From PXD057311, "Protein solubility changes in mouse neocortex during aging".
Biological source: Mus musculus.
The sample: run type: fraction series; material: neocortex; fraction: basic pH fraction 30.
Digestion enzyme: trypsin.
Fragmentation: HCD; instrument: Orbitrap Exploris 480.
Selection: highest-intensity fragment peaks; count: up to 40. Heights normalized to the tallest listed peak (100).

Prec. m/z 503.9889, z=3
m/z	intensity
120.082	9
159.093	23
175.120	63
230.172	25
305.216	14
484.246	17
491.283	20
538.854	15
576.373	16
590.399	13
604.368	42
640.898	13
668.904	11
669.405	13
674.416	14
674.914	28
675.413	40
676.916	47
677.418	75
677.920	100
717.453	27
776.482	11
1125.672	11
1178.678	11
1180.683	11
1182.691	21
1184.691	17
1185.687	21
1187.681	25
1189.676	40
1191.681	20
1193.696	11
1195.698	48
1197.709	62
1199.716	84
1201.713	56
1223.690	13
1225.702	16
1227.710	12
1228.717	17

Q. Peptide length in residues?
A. It has 7 residues.

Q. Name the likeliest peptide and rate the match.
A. (+304.21)-EGLLWK(+304.21)R
Confidence: near certain, 99%

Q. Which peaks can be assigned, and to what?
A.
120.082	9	?
159.093	23	immonium W
175.120	63	y1
230.172	25	?
305.216	14	intact tag
484.246	17	?
491.283	20	b2
538.854	15	y6++
576.373	16	a3
590.399	13	y2-NH3
604.368	42	b3
640.898	13	?
668.904	11	?
669.405	13	?
674.416	14	?
674.914	28	?
675.413	40	?
676.916	47	?
677.418	75	?
677.920	100	?
717.453	27	b4
776.482	11	y3-NH3
1125.672	11	?
1178.678	11	?
1180.683	11	?
1182.691	21	?
1184.691	17	?
1185.687	21	?
1187.681	25	?
1189.676	40	?
1191.681	20	?
1193.696	11	?
1195.698	48	?
1197.709	62	?
1199.716	84	?
1201.713	56	?
1223.690	13	?
1225.702	16	?
1227.710	12	?
1228.717	17	?

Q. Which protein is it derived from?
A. ArfGAP with dual PH domains 1 (Adap1, E9PY16), residues 133 to 139.